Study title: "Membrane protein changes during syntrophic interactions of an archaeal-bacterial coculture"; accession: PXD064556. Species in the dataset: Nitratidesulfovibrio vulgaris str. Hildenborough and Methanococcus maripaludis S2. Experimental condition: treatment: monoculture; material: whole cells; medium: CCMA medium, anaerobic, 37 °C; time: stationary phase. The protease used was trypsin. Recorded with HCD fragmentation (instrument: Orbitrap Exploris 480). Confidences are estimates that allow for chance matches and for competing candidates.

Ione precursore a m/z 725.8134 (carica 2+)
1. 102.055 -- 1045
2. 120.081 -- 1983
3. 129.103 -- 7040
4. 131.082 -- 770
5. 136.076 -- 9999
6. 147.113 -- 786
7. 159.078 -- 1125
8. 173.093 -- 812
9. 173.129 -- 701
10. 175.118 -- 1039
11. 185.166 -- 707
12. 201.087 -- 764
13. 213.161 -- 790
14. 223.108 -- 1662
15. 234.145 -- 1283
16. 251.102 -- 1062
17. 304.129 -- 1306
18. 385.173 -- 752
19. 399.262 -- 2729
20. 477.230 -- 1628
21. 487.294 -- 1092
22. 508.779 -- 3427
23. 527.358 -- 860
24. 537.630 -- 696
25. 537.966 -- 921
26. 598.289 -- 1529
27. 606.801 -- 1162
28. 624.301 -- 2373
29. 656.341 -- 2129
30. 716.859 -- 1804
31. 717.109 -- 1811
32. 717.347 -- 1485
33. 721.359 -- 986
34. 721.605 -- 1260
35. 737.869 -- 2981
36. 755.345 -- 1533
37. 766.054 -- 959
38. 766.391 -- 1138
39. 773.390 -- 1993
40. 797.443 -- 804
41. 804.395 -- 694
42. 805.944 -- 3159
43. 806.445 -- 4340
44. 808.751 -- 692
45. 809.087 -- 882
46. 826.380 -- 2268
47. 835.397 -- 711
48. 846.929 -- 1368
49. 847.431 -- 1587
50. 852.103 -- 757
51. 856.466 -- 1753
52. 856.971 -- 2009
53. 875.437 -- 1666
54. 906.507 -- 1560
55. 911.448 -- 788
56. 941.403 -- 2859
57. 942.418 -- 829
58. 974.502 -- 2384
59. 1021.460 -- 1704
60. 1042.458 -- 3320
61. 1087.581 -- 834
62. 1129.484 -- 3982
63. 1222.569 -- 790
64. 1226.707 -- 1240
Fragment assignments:
102.055 → imm. E
120.081 → imm. F
129.103 → y1-18
131.082 → a2
136.076 → imm. Y
147.113 → y1
159.078 → b2
234.145 → y2
304.129 → b3-18
477.230 → y4
624.301 → y5
755.345 → y6
826.380 → y7
941.403 → y8
1042.458 → y9
1129.484 → y10
Peptide call: ASYSTDAMFNESK [99%]
Mods: none
Chemical formula: C61H91N15O24S
Theoretical neutral mass: 1449.6082 Da
Mass error: +2.8 ppm
Bonds covered: 10 of 12
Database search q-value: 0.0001
Protein's organism: Methanococcus maripaludis
Measured neutral mass: 1449.612 Da